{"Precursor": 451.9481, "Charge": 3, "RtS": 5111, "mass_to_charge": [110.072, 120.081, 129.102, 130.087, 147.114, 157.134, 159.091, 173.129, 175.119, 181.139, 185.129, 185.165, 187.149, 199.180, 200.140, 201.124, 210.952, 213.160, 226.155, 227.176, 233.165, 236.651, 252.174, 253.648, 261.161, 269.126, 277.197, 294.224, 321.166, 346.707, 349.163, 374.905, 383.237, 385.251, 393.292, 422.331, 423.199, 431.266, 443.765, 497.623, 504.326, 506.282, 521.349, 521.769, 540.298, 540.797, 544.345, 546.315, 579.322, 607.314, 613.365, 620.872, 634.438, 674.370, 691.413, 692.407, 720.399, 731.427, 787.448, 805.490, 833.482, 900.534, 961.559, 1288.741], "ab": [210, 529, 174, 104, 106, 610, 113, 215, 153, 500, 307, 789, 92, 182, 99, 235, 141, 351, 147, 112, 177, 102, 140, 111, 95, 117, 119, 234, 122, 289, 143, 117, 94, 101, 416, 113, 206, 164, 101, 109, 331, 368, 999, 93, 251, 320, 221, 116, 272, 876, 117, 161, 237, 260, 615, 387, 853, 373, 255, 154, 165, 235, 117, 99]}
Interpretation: ISR(+6.02)DELLQVLR(+6.02)
Confidence: 99%
Modified residues: a heavy SILAC label on R3 and a heavy SILAC label on R11; Molecular formula: C46[13C]12H104N18O18; Calculated monoisotopic mass: 1352.8179 Da; Bonds covered: 8 of 10
Fragment assignments: 173.129 = a2+, 181.139 = y1+, 201.124 = b2+, 277.197 = y2-NH3+, 294.224 = y2+, 393.292 = y3+, 504.326 = y4-NH3+, 521.349 = y4+, 579.322 = a5+, 607.314 = b5+, 620.872 = y10++, 634.438 = y5+, 692.407 = a6+, 720.399 = b6+, 805.490 = a7+, 833.482 = b7+

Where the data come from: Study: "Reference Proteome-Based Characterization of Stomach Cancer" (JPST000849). Source species: Homo sapiens. Recorded for this sample: strain: SNU-1; material: cells; health: stomach cancer; fraction: fraction 7. For digestion, trypsin was used. Acquisition: HCD on Q Exactive.